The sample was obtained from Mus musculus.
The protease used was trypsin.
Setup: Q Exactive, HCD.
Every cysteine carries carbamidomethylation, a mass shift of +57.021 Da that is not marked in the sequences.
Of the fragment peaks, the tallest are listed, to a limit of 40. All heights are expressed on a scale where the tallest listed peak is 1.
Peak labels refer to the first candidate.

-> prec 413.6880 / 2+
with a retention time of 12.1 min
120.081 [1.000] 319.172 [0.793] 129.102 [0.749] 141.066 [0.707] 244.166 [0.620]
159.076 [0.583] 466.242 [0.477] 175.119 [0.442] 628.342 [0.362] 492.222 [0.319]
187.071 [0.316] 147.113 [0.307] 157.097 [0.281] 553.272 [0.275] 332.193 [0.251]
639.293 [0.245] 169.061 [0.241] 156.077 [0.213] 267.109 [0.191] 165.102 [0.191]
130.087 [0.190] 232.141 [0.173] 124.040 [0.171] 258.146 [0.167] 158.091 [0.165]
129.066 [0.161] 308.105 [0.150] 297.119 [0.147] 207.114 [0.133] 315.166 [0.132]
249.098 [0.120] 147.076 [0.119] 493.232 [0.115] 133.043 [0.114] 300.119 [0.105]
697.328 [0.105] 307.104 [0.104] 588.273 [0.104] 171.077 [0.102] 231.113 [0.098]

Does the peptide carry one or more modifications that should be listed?
No modifications to list.

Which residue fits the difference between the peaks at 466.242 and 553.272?
A gap of 87.030 fits serine (S), residue mass 87.032.

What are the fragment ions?
175.119 (y1 +R); 232.141 (y2 +G); 319.172 (y3 +S); 466.242 (y4 +F); 553.272 (y5 +S); 697.328 (y7 +GS); 187.071 (b2 +EG); 158.091 (y1-17); 169.061 (b2-18); 159.076 (a2); 120.081 (imm(F))

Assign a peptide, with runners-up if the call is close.
EGSSFSGR (99%)